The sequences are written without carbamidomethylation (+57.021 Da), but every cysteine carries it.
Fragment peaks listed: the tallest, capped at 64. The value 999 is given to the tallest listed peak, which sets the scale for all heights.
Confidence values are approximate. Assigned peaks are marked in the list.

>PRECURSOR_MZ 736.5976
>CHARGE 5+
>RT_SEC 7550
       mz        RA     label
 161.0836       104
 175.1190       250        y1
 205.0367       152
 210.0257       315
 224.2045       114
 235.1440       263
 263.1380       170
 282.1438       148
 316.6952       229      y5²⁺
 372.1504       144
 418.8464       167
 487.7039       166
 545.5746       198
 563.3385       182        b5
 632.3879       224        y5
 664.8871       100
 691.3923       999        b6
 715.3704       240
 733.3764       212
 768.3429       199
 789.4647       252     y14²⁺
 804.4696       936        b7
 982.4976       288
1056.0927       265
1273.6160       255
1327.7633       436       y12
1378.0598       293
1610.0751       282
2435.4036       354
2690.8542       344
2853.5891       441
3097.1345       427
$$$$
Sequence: LIQHAQIPPEDSEIITNMAHLGVPIITDSTLRR (60%)
Observed mass: 3677.952 Da

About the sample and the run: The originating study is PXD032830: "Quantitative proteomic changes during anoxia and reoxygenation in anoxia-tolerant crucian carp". Tissue lysis, acetone precipitation, reduction and alkylation, trypsin digestion, ZipTip C18 cleanup; nano-LC on a 50 cm PepMap C18 column with a Q Exactive, data-dependent top-10 HCD, label-free quantification. Sample details: organism: Carassius carassius. Digestion: trypsin. Measurements were performed with Q Exactive as the instrument.